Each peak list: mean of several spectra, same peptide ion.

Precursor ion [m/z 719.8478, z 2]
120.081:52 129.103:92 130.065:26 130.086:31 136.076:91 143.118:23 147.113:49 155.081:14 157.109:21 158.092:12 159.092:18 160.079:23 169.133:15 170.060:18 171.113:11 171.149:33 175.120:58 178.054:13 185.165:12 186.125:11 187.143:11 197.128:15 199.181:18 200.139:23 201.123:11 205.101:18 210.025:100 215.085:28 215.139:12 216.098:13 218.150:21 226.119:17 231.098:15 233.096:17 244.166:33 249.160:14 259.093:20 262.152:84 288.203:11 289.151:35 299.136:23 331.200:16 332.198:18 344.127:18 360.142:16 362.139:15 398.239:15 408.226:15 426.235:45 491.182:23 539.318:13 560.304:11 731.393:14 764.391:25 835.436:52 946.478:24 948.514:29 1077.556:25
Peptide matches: {"MTEEIAGFQTSPK": "99%"}
Modified residues: none | Formula: C62H99N15O22S | Taxon: Escherichia coli
Ion assignments: 120.081 is Imm-F, 129.103 is y1-H2O, 130.086 is y1-NH3, 147.113 is y1, 205.101 is a2, 215.085 is b2-H2O, 233.096 is b2, 244.166 is y2, 331.200 is y3, 344.127 is b3-H2O, 360.142 is int. TEE, 362.139 is b3, 491.182 is b4, 560.304 is y5, 764.391 is y7, 835.436 is y8, 948.514 is y9, 1077.556 is y10

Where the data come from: Organism of origin: Escherichia coli. Tandem mass spectra were obtained by HCD.